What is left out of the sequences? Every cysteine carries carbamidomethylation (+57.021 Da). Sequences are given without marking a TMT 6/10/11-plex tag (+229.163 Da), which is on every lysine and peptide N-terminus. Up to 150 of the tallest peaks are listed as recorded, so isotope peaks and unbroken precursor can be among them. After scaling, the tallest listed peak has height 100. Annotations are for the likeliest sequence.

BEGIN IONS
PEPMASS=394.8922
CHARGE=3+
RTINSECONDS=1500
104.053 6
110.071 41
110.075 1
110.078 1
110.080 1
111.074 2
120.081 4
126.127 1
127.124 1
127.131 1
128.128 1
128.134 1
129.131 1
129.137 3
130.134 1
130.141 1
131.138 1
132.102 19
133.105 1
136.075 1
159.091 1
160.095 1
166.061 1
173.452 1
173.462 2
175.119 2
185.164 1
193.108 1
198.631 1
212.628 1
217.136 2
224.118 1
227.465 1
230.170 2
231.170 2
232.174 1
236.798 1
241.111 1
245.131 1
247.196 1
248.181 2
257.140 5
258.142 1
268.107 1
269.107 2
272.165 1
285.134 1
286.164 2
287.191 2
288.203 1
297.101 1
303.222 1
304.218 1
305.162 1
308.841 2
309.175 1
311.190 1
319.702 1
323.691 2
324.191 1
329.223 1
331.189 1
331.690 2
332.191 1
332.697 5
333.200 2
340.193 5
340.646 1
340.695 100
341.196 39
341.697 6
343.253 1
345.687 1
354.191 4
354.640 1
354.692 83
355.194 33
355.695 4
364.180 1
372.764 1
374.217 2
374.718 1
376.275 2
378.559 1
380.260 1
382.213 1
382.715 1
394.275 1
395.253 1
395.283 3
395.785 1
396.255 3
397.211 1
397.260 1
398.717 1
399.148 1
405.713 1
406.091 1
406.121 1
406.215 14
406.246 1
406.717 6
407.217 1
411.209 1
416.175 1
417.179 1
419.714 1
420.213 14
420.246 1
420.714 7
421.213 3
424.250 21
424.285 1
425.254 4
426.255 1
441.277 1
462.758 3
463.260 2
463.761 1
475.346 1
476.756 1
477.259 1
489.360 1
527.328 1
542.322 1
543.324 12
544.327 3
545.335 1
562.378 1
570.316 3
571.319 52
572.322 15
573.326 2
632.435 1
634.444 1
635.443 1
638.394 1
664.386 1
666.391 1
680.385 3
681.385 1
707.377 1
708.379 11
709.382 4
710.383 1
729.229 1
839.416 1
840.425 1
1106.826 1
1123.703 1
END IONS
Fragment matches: 104.053 Imm-M, 110.071 Imm-H, 120.081 Imm-F, 126.127 tag reporter, 127.124 tag reporter, 127.131 tag reporter, 128.128 tag reporter, 128.134 tag reporter, 129.131 tag reporter, 129.137 tag reporter, 130.134 tag reporter, 130.141 tag reporter, 131.138 tag reporter, 132.102 y1, 133.105 y1+i, 212.628 b2^2, 217.136 internal-MI-CO, 230.170 tag ion, 231.170 y2, 232.174 y2+i, 241.111 internal-HM-CO, 245.131 internal-MI, 257.140 internal-HF-CO, 258.142 internal-HF-CO+i, 269.107 internal-HM, 285.134 internal-HF, 286.164 b3^2, 287.191 b1, 345.687 b4-H2O^2, 354.692 b4^2, 355.194 b4^2+i, 355.695 b4^2+2i, 411.209 b5-H2O^2, 416.175 internal-FHM, 420.213 b5^2, 420.714 b5^2+i, 421.213 b5^2+2i, 424.250 b2, 425.254 b2+i, 426.255 b2+2i, 476.756 b6^2, 477.259 b6^2+i, 543.324 a3, 544.327 a3+i, 545.335 a3+2i, 571.319 b3, 572.322 b3+i, 573.326 b3+2i, 680.385 a4, 681.385 a4+i, 708.379 b4, 709.382 b4+i, 710.383 b4+2i, 839.416 b5, 840.425 b5+i
Top candidate: GHFHMIVI
Match probability: 0.99
Calculated monoisotopic mass: 1181.6582 Da
Explained intensity: 60%
Cleavages seen: 7 of 7
Protein match: Semenogelin-2 (SEMG2, Q02383)
Protein's organism: Homo sapiens
Termini: one end was not made by the enzyme

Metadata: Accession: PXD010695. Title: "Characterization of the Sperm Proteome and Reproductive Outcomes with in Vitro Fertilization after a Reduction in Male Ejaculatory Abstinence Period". Organism of origin: Homo sapiens. Recorded for this sample: material: sperm from semen; clinical group: normal. Enzyme used for proteolysis: trypsin. Recorded with HCD fragmentation (instrument: Orbitrap Fusion).